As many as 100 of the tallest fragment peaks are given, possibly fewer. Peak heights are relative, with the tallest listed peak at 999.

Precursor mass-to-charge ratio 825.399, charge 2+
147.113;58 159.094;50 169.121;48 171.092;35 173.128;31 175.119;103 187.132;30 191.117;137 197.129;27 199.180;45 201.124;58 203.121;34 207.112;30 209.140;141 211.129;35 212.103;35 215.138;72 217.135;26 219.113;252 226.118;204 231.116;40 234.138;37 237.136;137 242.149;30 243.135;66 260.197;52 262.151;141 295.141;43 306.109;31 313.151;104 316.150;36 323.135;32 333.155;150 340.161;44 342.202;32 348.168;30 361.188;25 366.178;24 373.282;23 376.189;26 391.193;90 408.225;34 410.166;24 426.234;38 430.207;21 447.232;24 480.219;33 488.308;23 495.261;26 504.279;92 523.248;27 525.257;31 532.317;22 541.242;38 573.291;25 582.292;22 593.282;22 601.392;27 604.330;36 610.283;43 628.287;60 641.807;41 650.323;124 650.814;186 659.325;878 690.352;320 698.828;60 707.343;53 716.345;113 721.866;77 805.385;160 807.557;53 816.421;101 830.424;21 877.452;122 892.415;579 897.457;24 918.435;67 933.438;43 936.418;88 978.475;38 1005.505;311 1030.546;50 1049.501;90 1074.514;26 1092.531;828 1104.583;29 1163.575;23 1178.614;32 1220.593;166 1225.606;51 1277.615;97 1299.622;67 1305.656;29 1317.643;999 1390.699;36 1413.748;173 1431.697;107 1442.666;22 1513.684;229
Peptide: FANPQSLSDWLESR, secure
Elemental formula: C73H108N20O24; Monoisotopic mass: 1648.7845 Da; Observed mass: 1648.783 Da; Order taken from the database: F1-A2
Ions assigned: imm. W (159.094), int SL-CO (173.128), y1 (175.119), a2 (191.117), int SL (201.124), int NP (212.103), int LE-CO (215.138), b2 (219.113), int PQ (226.118), int LE (243.135), y2 (262.151), int PQS-H2O (295.141), int PQS (313.151), int LSD (316.150), b3 (333.155), int NPQ (340.161), y3 (391.193), int PQSL (426.234), b4 (430.207), y4 (504.279), b5-NH3 (541.242), y11-H2O^2 (650.323), y11-NH3^2 (650.814), y11^2 (659.325), y5 (690.352), y12-H2O^2 (707.343), y12^2 (716.345), y6 (805.385), y7 (892.415), y8 (1005.505), y9-H2O (1074.514), y9 (1092.531), y10 (1220.593), y11-H2O (1299.622), y11 (1317.643), y12 (1431.697)
Probably mixed in: HVENNNDLLLDLIK, charge 2, m/z 825.45; its peaks: y1 (147.113), b2 (237.136), y2 (260.197), b3 (366.178), y3 (373.282), b4 (480.219), y4 (488.308), y5 (601.392), b8 (936.418), b9 (1049.501), b11 (1277.615), b12 (1390.699), y12 (1413.748)

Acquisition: Source organism: Arabidopsis thaliana. The protease used was trypsin. Mass spectrometer: Q Exactive.